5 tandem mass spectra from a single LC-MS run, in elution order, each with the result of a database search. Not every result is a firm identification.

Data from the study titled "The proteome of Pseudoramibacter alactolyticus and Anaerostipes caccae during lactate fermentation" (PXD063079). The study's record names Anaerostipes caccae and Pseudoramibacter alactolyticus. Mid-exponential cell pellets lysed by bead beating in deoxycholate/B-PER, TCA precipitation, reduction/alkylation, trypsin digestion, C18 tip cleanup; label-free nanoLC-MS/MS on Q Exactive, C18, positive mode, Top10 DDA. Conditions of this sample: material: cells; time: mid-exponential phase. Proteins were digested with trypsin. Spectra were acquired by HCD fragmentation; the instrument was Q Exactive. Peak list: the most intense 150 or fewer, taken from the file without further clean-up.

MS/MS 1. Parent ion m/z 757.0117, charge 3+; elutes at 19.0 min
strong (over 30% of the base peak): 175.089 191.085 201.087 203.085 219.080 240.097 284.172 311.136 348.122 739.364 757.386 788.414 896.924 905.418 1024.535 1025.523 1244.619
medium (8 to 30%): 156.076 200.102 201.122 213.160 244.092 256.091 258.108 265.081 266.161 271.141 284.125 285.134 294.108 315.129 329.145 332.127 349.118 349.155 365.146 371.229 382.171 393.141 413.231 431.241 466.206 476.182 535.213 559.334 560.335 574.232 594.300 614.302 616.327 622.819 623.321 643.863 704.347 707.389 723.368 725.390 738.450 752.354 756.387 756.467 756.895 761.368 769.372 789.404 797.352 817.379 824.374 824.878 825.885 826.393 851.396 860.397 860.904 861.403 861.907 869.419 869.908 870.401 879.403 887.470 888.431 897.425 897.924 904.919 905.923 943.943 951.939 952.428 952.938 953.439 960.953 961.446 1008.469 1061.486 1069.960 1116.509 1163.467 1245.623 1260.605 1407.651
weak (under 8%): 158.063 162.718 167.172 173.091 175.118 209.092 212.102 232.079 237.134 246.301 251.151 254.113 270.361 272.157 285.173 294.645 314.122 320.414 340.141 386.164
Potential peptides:
- M[+15.9949]AEQAAENYGYHVNDKFHK selected as M+1 (secure, 99%)
Taxon: Pseudoramibacter alactolyticus
Order taken from the database: M1-A2, N14-D15, H18-K19
Assigned peaks: 284.172 is y2, 431.241 is y3, 559.334 is y4, 788.414 is y6, 887.470 is y7, 1024.535 is y8, 594.300 is y9 2+, 1244.619 is y10, 622.819 is y10 2+, 704.347 is y11 2+, 761.368 is y12 2+, 825.885 is y13 2+, 861.403 is y14 2+, 896.924 is y15 2+, 960.953 is y16 2+, 219.080 is b2, 348.122 is b3, 476.182 is b4, 266.161 is y2-H2O, 413.231 is y3-H2O, 614.302 is y10-NH3 2+, 752.354 is y12-H2O 2+, 817.379 is y13-NH3 2+, 951.939 is y16-H2O 2+, 952.428 is y16-NH3 2+, 284.125 is b3-CH4SO, 191.085 is a2, 271.141 is QAA internal, 311.136 is AEQ-H2O internal, 315.129 is AEN internal, 329.145 is AEQ internal, 386.164 is AAEN internal, 466.206 is HVND internal, 285.173 is y2 isotope, 560.335 is y4 isotope, 623.321 is y10 2+ isotope, 826.393 is y13 2+ isotope, 861.907 is y14 2+ isotope, 897.425 is y15 2+ isotope, 897.924 is y15 2+ 2nd isotope, 952.938 is y16-NH3 2+ isotope, 953.439 is y16-NH3 2+ 2nd isotope, 961.446 is y16 2+ isotope, 1245.623 is y10 isotope

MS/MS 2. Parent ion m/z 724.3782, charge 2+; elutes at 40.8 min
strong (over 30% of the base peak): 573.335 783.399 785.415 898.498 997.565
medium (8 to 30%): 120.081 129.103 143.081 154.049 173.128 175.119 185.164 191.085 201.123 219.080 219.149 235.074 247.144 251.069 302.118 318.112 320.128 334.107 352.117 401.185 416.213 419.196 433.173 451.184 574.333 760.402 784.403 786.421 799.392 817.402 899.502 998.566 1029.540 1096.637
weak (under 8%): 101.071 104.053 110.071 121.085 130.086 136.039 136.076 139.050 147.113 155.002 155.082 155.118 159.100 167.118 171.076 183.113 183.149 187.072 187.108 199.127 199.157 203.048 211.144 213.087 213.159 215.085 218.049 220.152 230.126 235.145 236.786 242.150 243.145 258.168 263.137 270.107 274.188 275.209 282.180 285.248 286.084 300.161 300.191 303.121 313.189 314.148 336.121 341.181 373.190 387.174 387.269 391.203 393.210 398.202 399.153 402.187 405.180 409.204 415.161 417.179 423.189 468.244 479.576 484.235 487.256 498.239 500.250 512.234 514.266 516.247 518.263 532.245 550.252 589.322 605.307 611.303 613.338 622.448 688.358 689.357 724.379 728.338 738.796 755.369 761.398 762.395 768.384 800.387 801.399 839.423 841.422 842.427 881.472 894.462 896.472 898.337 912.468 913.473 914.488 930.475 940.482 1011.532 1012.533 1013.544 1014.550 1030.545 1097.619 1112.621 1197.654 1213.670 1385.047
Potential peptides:
- SM[+31.9898]TVVLPDGEIVR (favoured, 80%)
- other (outside chance, 20%)
Assigned peaks: 175.119 is y1, 274.188 is y2, 387.269 is y3, 573.335 is y5, 688.358 is y6, 785.415 is y7, 393.210 is y7 2+, 898.498 is y8, 997.565 is y9, 1096.637 is y10, 251.069 is b2, 352.117 is b3, 451.184 is b4, 550.252 is b5, 768.384 is y7-NH3, 881.472 is y8-NH3, 334.107 is b3-H2O, 433.173 is b4-H2O, 532.245 is b5-H2O, 423.189 is a4, 724.379 is precursor 2+, 270.107 is PDG internal, 282.180 is TVV-H2O internal, 300.191 is TVV internal, 399.153 is PDGE internal, 512.234 is PDGEI internal, 611.303 is PDGEIV internal, 104.053 is Imm-M, 574.333 is y5 isotope, 689.357 is y6 isotope, 786.421 is y7 isotope, 899.502 is y8 isotope, 998.566 is y9 isotope

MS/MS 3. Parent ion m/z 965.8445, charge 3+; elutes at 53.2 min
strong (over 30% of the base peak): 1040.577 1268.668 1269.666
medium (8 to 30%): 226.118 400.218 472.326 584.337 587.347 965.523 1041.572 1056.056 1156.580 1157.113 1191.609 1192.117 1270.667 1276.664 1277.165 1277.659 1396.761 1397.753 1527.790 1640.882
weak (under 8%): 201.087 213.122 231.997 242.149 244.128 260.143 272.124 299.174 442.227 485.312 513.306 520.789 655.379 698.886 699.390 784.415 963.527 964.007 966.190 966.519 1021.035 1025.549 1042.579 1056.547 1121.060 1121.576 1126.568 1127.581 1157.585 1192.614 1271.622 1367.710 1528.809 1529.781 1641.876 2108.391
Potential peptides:
- VDKGLAAEADGVQLMKPMPQLDDLLAR selected as M+1 (secure, 99%)
Taxon: Pseudoramibacter alactolyticus
Order taken from the database: V1-K3, A9-V12, P17-M18, P19-D22, L24-R27
Assigned peaks: 472.326 is y4, 587.347 is y5, 1040.577 is y9, 520.789 is y9 2+, 1268.668 is y11, 1396.761 is y12, 698.886 is y12 2+, 1527.790 is y13, 1640.882 is y14, 1056.056 is y19 2+, 1191.609 is y22 2+, 1276.664 is y24 2+, 400.218 is b4, 513.306 is b5, 584.337 is b6, 655.379 is b7, 784.415 is b8, 1126.568 is b12, 1367.710 is b14, 201.087 is AE internal, 226.118 is PQ internal, 242.149 is QL internal, 244.128 is DK internal, 260.143 is MK internal, 272.124 is AAE internal, 699.390 is y12 2+ isotope, 1041.572 is y9 isotope, 1042.579 is y9 2nd isotope, 1127.581 is b12 isotope, 1192.117 is y22 2+ isotope, 1192.614 is y22 2+ 2nd isotope, 1269.666 is y11 isotope, 1270.667 is y11 2nd isotope, 1277.165 is y24 2+ isotope, 1277.659 is y24 2+ 2nd isotope, 1397.753 is y12 isotope, 1641.876 is y14 isotope

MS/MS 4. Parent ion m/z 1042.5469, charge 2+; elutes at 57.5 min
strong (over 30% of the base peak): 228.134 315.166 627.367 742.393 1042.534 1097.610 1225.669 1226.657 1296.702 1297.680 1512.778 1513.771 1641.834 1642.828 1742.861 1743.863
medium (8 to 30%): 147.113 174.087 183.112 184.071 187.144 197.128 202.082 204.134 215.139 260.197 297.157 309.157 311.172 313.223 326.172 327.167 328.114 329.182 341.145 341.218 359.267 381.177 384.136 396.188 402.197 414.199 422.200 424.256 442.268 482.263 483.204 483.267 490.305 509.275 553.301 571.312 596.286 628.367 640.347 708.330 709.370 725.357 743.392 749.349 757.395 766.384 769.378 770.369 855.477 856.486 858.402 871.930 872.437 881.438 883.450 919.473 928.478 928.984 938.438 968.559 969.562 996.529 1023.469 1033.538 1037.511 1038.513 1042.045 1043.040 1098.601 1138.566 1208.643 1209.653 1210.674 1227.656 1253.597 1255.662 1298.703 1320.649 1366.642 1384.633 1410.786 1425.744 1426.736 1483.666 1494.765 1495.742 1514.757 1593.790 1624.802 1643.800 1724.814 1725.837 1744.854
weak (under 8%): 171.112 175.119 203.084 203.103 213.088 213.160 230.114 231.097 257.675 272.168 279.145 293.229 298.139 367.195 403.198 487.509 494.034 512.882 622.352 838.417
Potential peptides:
- AGVLTESEAQELIDHMVLK selected as M+1 (secure, 99%)
Taxon: Pseudoramibacter alactolyticus
Order taken from the database: A1-V3
Assigned peaks: 147.113 is y1, 260.197 is y2, 359.267 is y3, 490.305 is y4, 627.367 is y5, 742.393 is y6, 855.477 is y7, 968.559 is y8, 1097.610 is y9, 1225.669 is y10, 1296.702 is y11, 1425.744 is y12, 1512.778 is y13, 1641.834 is y14, 1742.861 is y15, 871.930 is y15 2+, 928.478 is y16 2+, 228.134 is b3, 341.218 is b4, 442.268 is b5, 571.312 is b6, 1593.790 is b15, 1724.814 is b16, 725.357 is y6-NH3, 1208.643 is y10-NH3, 640.347 is y11-NH3 2+, 1494.765 is y13-H2O, 1495.742 is y13-NH3, 1624.802 is y14-NH3, 1725.837 is y15-NH3, 919.473 is y16-H2O 2+, 424.256 is b5-H2O, 553.301 is b6-H2O, 769.378 is b8-H2O, 313.223 is a4, 1033.538 is precursor-NH3 2+, 1042.045 is precursor 2+, 187.144 is LT-CO internal, 197.128 is LT-H2O internal, 203.103 is TE-CO internal, 213.088 is TE-H2O internal, 213.160 is VL internal, 215.139 is LT internal, 231.097 is TE internal, 384.136 is DHM internal, 483.204 is DHMV internal, 628.367 is y5 isotope, 743.392 is y6 isotope, 856.486 is y7 isotope, 872.437 is y15 2+ isotope, 928.984 is y16 2+ isotope, 969.562 is y8 isotope, 1209.653 is y10-NH3 isotope, 1426.736 is y12 isotope, 1513.771 is y13 isotope, 1642.828 is y14 isotope, 1743.863 is y15 isotope, 1744.854 is y15 2nd isotope

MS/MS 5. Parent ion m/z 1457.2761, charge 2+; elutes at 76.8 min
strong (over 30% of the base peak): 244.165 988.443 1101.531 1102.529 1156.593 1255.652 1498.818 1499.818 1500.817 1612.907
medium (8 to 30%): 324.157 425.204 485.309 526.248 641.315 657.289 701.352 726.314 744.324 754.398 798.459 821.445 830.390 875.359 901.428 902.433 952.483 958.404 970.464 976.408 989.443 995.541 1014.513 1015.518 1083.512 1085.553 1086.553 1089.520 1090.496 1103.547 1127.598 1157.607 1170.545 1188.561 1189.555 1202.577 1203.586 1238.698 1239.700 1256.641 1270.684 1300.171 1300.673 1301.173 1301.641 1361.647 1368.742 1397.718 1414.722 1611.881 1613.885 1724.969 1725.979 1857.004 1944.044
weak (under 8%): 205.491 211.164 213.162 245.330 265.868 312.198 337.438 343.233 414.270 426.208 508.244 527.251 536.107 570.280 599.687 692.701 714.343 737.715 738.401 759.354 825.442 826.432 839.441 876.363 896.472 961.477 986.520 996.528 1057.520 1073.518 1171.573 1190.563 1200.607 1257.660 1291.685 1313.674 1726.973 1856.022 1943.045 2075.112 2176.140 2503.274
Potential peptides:
- VITPPETTMSMIIPYPTLEEAIAAVPK selected as M+1 (secure, 99%)
Taxon: Pseudoramibacter alactolyticus
Order taken from the database: V1-I2, P4-T7, P14-Y15, P16-E19, E20-I22, P26-K27
Assigned peaks: 244.165 is y2, 343.233 is y3, 414.270 is y4, 485.309 is y5, 798.459 is y8, 1238.698 is y12, 1498.818 is y14, 1611.881 is y15, 1724.969 is y16, 1856.022 is y17, 1943.045 is y18, 1300.171 is y24 2+, 213.162 is b2, 738.401 is b7, 839.441 is b8, 1057.520 is b10, 1188.561 is b11, 1301.641 is b12, 1414.722 is b13, 821.445 is b8-H2O, 952.483 is b9-H2O, 1170.545 is b11-H2O, 324.157 is PPE internal, 425.204 is TPPE internal, 526.248 is PPETT internal, 641.315 is PTLEEA internal, 657.289 is PPETTM internal, 701.352 is PYPTLE internal, 426.208 is TPPE internal isotope, 527.251 is PPETT internal isotope, 1189.555 is b11 isotope, 1190.563 is b11 2nd isotope, 1239.700 is y12 isotope, 1300.673 is y24 2+ isotope, 1301.173 is y24 2+ 2nd isotope, 1499.818 is y14 isotope, 1500.817 is y14 2nd isotope, 1725.979 is y16 isotope, 1726.973 is y16 2nd isotope, 1944.044 is y18 isotope